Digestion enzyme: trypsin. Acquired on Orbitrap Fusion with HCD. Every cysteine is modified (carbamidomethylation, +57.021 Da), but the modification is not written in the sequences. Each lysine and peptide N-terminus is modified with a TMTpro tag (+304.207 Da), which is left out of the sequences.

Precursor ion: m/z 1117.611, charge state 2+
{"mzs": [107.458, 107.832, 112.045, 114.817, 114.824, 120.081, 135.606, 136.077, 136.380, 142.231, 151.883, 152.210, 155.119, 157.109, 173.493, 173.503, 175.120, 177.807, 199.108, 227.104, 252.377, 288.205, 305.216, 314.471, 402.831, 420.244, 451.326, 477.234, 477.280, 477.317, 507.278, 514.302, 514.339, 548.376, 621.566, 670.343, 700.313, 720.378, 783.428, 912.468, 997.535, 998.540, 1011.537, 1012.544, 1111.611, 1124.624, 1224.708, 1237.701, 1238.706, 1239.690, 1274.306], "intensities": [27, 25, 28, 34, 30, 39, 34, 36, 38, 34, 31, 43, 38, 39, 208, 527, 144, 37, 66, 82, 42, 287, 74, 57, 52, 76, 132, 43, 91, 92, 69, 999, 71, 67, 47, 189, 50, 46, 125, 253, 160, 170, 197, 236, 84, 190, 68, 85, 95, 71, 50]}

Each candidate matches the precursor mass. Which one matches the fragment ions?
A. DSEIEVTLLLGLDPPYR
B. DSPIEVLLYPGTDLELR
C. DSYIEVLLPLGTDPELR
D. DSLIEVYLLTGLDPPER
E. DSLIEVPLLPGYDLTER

DSYIEVLLPLGTDPELR, labeled C. Number of matched b and y ions: 3 for A, 4 for B, 12 for C, 6 for D and 3 for E.

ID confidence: good, 90%
Interpreted peaks:
* 136.077 = immonium Y
* 157.109 = y1-H2O
* 175.120 = y1
* 199.108 = internal PE-CO
* 227.104 = internal PE
* 288.205 = y2
* 305.216 = tag ion
* 420.244 = b1
* 507.278 = b2
* 514.302 = y4
* 670.343 = b3
* 783.428 = b4
* 912.468 = b5
* 997.535 = y9
* 998.540 = y9 13C
* 1011.537 = b6
* 1012.544 = b6 13C
* 1124.624 = b7
* 1237.701 = b8
* 1238.706 = b8 13C